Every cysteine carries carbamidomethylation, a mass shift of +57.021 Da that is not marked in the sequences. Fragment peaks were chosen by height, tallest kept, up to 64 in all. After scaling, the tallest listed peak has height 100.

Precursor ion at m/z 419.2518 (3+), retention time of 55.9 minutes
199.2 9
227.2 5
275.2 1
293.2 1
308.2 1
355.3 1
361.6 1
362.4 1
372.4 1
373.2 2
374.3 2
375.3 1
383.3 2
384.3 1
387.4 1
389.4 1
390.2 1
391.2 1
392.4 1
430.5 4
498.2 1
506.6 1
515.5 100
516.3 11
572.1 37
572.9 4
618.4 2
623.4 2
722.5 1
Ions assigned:
- 623.4: y5
- 430.5: y7++ +HV
- 515.5: y9++ +GL
- 572.1: y10++ +L
- 227.2: b2 +IL
- 199.2: a2 or b4++
Proposed sequence: ILGLHVAEYLK
Certainty: confident, 99%
Modifications: none; Mass error: -0.0 ppm; Share of listed intensity explained: 79%; Cleavages seen: 4 of 10; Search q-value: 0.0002; Organism: Trypanosoma cruzi; Neutral mass: 1254.734 Da; Order taken from the database: G3-L4, H5-V6, A7-K11

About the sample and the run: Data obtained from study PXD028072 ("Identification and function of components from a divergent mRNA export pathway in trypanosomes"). The biological material was derived from Trypanosoma cruzi Dm28c. Affinity-purified proteins were run into 4–12% NuPAGE gel, silver-stained, excised and digested in-gel with trypsin; peptides were analysed by nano LC-MS/MS on C18 with an Orbitrap (data-dependent CID). Experimental condition: strain: Dm28c; genotype: wild type. The protein sample was treated with trypsin for digestion. The spectra were recorded on LTQ Orbitrap XL ETD. MS2 resolution: low (0.5 m/z tolerance).